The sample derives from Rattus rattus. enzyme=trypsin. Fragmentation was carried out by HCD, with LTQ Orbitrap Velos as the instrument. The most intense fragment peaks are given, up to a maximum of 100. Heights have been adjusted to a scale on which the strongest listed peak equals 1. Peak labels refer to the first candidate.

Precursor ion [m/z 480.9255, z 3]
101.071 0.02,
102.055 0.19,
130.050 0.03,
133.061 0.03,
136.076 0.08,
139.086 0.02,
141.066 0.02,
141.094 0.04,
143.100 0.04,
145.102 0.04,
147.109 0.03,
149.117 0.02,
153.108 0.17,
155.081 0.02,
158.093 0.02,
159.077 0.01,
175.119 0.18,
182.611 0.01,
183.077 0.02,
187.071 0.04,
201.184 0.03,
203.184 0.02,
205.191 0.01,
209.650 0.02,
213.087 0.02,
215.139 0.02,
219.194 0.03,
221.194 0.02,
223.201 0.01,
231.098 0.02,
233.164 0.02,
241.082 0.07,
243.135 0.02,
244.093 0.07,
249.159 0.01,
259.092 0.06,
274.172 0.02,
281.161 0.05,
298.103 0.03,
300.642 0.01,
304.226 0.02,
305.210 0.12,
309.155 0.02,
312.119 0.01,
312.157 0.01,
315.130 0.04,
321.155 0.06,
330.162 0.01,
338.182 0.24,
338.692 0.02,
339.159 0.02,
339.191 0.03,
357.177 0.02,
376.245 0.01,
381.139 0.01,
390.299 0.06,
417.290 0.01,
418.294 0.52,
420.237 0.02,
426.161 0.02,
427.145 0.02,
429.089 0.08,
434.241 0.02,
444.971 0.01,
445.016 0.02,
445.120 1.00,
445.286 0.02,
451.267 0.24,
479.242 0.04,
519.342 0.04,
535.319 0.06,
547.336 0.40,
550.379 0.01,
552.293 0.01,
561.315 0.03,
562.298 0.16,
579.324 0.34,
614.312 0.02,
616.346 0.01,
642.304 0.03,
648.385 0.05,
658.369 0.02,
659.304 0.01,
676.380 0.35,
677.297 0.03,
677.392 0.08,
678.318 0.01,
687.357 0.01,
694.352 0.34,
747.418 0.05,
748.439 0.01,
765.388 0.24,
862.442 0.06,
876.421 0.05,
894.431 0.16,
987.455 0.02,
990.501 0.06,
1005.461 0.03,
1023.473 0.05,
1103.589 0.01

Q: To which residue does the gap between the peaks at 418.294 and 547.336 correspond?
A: Gap of 129.042 observed, consistent with residue mass 129.043 for glutamate (E).

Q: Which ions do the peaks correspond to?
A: y1 = 175.119; y2 = 338.182; y3 = 451.267; y4 = 579.324; y5 = 694.352; y6 = 765.388; y7 = 894.431; y8 = 1023.473; b1 = 418.294; b2 = 547.336; b3 = 676.380; b4 = 747.418; b5 = 862.442; b6 = 990.501; b7 = 1103.589; y1-NH3 = 158.093; y2-NH3 = 321.155; y3-NH3 = 434.241; y4-H2O = 561.315; y4-NH3 = 562.298; y7-H2O = 876.421; y8-H2O = 1005.461; b3-H2O = 658.369; a1 = 390.299; a2 = 519.342; a3 = 648.385; int. AD-CO = 159.077; int. AD = 187.071; int. EE-CO = 231.098; int. EE-H2O = 241.082; int. DQ = 244.093; int. EE = 259.092; int. ADQ = 315.130; int. DQL = 357.177; imm(Q) = 101.071; imm(E) = 102.055; imm(Y) = 136.076; intact tag = 305.210; y2 isotope = 339.191; b3 isotope = 677.392

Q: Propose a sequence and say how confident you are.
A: {"[iTRAQ8plex]-LEEADQLYR": "99%"}

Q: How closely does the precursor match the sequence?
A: Theoretical m/z = 480.9260, thus error = -1.1 ppm.

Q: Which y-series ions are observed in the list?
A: y1, y2, y3, y4, y5, y6, y7 and y8.

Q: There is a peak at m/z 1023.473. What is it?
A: m/z 1023.473 is y8: the last 8 residues (EEADQLYR), charge 1+.

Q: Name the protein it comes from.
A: Protein O-mannosyl-transferase TMTC3 (Tmtc3, A6IG92, Rattus norvegicus), residues 550 to 558.